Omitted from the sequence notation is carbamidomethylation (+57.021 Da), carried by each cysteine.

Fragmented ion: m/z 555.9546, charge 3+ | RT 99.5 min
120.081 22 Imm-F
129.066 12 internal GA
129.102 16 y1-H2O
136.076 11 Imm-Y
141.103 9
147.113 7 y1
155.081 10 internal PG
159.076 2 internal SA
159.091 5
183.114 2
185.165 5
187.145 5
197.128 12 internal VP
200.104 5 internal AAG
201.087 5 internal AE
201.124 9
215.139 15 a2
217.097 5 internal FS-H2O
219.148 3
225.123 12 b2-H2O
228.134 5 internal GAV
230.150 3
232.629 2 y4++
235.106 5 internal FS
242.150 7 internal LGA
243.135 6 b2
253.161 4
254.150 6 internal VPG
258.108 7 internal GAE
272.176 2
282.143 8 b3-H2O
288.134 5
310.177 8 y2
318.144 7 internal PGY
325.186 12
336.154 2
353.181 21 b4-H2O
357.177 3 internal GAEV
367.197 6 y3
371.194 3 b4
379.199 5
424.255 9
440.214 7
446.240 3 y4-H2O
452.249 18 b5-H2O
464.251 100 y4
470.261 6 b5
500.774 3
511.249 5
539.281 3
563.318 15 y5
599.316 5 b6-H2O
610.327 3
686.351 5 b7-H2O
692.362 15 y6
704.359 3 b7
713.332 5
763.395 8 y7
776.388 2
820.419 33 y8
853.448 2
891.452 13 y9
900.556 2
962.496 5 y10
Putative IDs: {"ELGAVFSAAGAEVPGYK": "99%"}
PTMs: none
Molecular formula: C76H116N18O24
Precursor error: +0.6 ppm
Bonds covered: 13 of 16
Source protein: Uncharacterized protein (NEMVEDRAFT_v1g167354, A7S7E1)
Location: 38-54
Precursor neutral mass: 1664.842 Da
Order taken from the database: E1-L2, G3-A4, F6-S7

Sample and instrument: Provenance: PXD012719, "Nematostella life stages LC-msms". Organism(s): Nematostella vectensis. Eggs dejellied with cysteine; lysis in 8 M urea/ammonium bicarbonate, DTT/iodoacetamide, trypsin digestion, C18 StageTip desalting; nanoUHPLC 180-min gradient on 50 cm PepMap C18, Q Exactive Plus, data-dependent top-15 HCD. Enzymatic digestion was performed using trypsin. Precursor fragmentation: HCD.